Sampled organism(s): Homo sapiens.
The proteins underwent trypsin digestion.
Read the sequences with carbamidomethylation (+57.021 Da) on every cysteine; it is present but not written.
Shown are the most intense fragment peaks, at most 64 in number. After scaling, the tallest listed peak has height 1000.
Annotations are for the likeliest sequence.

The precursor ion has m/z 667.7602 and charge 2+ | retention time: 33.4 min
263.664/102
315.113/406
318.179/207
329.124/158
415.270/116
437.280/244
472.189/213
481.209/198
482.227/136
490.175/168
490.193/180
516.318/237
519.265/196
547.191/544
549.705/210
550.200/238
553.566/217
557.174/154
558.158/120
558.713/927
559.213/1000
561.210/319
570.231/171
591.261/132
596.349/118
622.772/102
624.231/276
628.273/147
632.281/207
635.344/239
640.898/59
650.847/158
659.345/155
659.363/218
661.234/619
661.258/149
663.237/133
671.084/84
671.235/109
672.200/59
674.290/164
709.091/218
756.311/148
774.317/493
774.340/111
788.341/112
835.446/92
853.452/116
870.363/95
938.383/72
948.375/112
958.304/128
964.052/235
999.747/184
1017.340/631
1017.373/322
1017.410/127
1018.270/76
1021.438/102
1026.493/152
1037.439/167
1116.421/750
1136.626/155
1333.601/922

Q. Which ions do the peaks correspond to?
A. 547.191 y_3 +EY[+79.9663]R, 661.234 y_4 +N, 774.317 y_5 +I, 1017.340 y_6 +Y[+79.9663], 1116.421 y_7 +V, 558.713 y_7^2, 318.179 b_3 +AFV, 561.210 b_4 +Y[+79.9663], 674.290 b_5 +I, 788.341 b_6 +N, 756.311 y_5-18, 549.705 y_7-18^2, 550.200 y_7-17^2, 490.175 int FVY[+79.9663], 570.231 int VY[+79.9663]IN, 559.213 y_7^2 isotope

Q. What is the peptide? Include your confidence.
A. AFVY[+79.9663]INEY[+79.9663]R [90%]

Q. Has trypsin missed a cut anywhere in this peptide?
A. Count: 0.

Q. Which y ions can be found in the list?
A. y3, y4, y5, y6 and y7.